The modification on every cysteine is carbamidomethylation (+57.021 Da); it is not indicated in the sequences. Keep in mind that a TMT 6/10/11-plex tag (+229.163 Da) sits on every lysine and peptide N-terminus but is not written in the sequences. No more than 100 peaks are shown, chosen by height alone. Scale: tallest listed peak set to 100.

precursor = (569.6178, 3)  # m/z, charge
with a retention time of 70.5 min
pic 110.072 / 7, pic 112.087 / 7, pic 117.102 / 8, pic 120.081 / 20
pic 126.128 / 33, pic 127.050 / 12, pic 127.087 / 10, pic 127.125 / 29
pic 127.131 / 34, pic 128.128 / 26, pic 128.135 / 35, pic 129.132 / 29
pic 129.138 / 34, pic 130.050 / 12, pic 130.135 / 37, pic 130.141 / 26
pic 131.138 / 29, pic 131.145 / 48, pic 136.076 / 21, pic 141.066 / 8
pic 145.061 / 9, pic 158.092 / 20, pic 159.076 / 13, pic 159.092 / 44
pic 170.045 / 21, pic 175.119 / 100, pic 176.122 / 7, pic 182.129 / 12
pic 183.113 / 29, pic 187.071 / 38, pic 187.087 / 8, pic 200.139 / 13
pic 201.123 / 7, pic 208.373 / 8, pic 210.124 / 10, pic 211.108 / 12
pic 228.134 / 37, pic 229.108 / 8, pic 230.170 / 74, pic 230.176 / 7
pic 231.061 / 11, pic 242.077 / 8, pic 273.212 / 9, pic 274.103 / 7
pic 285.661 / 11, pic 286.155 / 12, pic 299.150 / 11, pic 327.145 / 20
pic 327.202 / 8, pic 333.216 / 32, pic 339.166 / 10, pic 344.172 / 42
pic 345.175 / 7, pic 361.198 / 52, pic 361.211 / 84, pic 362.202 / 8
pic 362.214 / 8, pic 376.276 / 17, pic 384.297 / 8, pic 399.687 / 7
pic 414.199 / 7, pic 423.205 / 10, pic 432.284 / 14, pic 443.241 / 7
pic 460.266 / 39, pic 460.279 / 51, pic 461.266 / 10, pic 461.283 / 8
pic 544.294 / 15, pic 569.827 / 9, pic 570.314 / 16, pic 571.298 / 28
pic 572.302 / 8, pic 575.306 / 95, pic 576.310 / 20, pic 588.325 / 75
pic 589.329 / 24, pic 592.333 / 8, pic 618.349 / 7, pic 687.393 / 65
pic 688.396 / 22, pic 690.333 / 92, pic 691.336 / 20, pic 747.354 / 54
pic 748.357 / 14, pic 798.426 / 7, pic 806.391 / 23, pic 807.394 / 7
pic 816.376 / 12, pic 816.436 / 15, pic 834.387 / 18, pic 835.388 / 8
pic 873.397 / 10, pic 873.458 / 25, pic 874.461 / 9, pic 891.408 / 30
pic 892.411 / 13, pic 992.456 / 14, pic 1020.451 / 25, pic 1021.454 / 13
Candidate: MVDDGSGEVQVWR
Conf.: 99%
Runners-up: nothing close
Calculated monoisotopic mass: 1705.8297 Da | Precursor error: +1.1 ppm | Backbone bonds with an ion: 12 of 12 | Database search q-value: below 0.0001 | Order taken from the database: none
Matched peaks: 112.09 [imm R-NH3], 126.13 [reporter], 127.05 [int(GS-H2O)], 127.13 [reporter], 127.13 [reporter], 128.13 [reporter], 128.14 [reporter], 129.13 [reporter], 129.14 [reporter], 130.14 [reporter], 130.14 [reporter], 131.14 [reporter], 131.15 [reporter], 145.06 [int(GS)], 158.09 [y1-NH3], 159.08 [int(GE-CO)], 159.09 [imm W], 175.12 [y1], 176.12 [y1+i], 187.07 [int(GE)], 200.14 [int(VQ-CO)], 228.13 [int(VQ)], 230.17 [intact tag], 231.06 [int(DD)], 274.10 [int(SGE)], 286.16 [y4-NH3^2], 327.20 [int(VQV)], 333.22 [a1], 344.17 [y2-NH3], 345.18 [y2-NH3+i], 361.20 [y2], 361.21 [b1], 362.20 [y2+i], 362.21 [b1+i], 414.20 [int(GEVQ)], 432.28 [a2], 443.24 [y3-NH3], 460.27 [y3], 460.28 [b2], 461.27 [y3+i], 461.28 [b2+i], 570.31 [y4-H2O], 571.30 [y4-NH3], 572.30 [y4-NH3+i], 575.31 [b3], 576.31 [b3+i], 588.33 [y4], 589.33 [y4+i], 687.39 [y5], 688.40 [y5+i], 690.33 [b4], 691.34 [b4+i], 747.35 [b5], 748.36 [b5+i], 798.43 [y6-H2O], 806.39 [a6], 807.39 [a6+i], 816.38 [b6-H2O], 816.44 [y6], 834.39 [b6], 835.39 [b6+i], 873.40 [b7-H2O], 873.46 [y7], 874.46 [y7+i], 891.41 [b7], 892.41 [b7+i], 992.46 [a8], 1020.45 [b8], 1021.45 [b8+i]

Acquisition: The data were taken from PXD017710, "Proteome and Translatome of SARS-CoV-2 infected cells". Organism of origin: Homo sapiens. Recorded for this sample: run type: fraction series; material: cells; fraction: 3. Proteins were digested with trypsin. Instrument: Q Exactive HF (fragmentation by HCD).